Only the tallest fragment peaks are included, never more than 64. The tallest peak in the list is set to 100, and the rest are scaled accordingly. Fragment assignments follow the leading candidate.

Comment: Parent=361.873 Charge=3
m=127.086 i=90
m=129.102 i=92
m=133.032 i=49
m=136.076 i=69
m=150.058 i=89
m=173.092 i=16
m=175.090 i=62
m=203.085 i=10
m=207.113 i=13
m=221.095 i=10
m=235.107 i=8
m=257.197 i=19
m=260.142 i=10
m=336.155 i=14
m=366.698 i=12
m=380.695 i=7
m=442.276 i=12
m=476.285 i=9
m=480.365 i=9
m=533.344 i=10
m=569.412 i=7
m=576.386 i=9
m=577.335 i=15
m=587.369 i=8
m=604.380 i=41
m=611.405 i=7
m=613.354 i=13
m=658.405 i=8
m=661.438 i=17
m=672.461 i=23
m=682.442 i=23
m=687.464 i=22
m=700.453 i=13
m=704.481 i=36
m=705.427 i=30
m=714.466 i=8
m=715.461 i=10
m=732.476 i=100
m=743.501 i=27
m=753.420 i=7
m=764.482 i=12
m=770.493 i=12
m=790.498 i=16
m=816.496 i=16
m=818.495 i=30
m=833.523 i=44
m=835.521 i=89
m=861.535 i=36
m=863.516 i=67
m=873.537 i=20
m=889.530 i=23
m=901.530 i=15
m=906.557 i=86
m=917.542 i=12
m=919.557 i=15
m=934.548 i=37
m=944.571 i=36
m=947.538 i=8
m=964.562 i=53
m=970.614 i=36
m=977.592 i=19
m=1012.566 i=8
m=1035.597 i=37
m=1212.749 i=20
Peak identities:
150.058 y(1)
221.095 y(2)
1012.566 y(8)
203.085 b(2)
587.369 b(5)
700.453 b(6)
863.516 b(7)
934.548 b(8)
682.442 b(6)-H2O
175.090 a(2)
672.461 a(6)
835.521 a(7)
906.557 a(8)
476.285 internal KIYA
533.344 internal KKIY
136.076 immonium Y
Best hit: AMKKKIYAM, 99%
PTMs: none | Theoretical neutral mass: 1082.5980 Da | Share of listed intensity explained: 34% | Backbone bonds with an ion: 6 of 8 | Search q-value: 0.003 | Source protein: Gigaxonin (GAN, Q9H2C0) | Location: 418-426 | Measured neutral mass: 1082.597 Da | Residues whose order the peaks leave open: none

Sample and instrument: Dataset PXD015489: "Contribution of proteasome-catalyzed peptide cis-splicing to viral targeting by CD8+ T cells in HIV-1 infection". The sample derives from Homo sapiens. Sample details: strain: C8166; material: T cell line cells; treatment: uninfected; extract: HLA class I-bound peptides (W6/32 immunoprecipitation). No protease was added before measurement. The instrument used was Orbitrap Fusion Lumos.